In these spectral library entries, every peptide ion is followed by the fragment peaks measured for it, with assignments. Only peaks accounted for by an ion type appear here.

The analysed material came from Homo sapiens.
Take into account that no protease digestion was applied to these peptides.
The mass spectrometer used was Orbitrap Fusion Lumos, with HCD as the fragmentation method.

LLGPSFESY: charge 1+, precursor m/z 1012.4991
729.309 : 1000 = y6
786.330 : 991 = y7
269.113 : 650 = y2
120.081 : 625 = F immonium
768.319 : 501 = y7-H2O
587.355 : 438 = a6
199.180 : 371 = a2
450.271 : 312 = b5-H2O
284.197 : 295 = b3
597.339 : 281 = b6-H2O
182.081 : 281 = y1
527.214 : 256 = y4-H2O
711.298 : 230 = y6-H2O
380.145 : 218 = y3-H2O
545.224 : 216 = y4
227.175 : 214 = b2
716.397 : 186 = a7
615.352 : 184 = b6
899.419 : 176 = y8
744.391 : 152 = b7
726.384 : 149 = b7-H2O
398.156 : 135 = y3
Posterior probability: 99%

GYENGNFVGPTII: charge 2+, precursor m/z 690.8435
136.076 : 1000 = Y immonium
120.081 : 795 = F immonium
193.097 : 709 = a2
238.118 : 626 = internal GPT-H2O
245.186 : 578 = y2
132.102 : 576 = y1
765.283 : 474 = b7-NH3
864.351 : 460 = b8-NH3
369.213 : 441 = internal GPTI
256.129 : 400 = internal GPT
221.092 : 356 = b2
882.382 : 353 = b8 iso1
881.381 : 340 = b8
500.308 : 330 = y5
618.214 : 317 = b6-NH3
782.313 : 291 = b7
1118.496 : 290 = b11-H2O
1119.479 : 268 = b11-NH3
746.443 : 240 = y7
312.192 : 240 = internal PTI
433.185 : 190 = internal NGNF
Posterior probability: 99%